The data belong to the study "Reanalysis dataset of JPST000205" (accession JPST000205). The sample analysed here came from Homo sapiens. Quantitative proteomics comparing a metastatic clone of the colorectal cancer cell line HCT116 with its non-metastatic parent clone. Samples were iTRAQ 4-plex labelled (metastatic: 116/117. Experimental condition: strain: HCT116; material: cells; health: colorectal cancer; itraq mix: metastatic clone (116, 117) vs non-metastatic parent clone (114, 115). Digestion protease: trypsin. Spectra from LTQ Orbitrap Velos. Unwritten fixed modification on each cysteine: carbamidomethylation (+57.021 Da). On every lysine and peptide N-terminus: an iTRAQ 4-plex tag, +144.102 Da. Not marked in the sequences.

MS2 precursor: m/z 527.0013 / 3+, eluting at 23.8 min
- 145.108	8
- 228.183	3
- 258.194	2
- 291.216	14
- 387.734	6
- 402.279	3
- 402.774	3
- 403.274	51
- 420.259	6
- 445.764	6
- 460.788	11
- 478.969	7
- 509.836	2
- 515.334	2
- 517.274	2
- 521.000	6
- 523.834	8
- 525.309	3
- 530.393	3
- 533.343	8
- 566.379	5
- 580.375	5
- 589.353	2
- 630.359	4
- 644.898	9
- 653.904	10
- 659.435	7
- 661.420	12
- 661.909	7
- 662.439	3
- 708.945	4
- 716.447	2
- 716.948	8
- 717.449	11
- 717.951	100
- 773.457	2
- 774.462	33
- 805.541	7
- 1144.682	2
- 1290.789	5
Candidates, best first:
#1 LKEDKLEK, probability 50%
#2 IKEDKLEK, probability 50%
Measured neutral mass: 1577.982 Da
Ions assigned (top candidate): 291.216 [y1], 420.259 [y2], 533.343 [y3], 805.541 [y4], 403.274 [y4²⁺], 460.788 [y5²⁺], 525.309 [y6²⁺], 258.194 [b1], 530.393 [b2], 659.435 [b3], 774.462 [b4], 387.734 [b4²⁺], 523.834 [b5²⁺], 580.375 [b6²⁺], 644.898 [b7²⁺], 515.334 [y3-H2O], 521.000 [p-H2O³⁺], 517.274 [KED internal], 630.359 [EDKL internal], 145.108 [tag ion]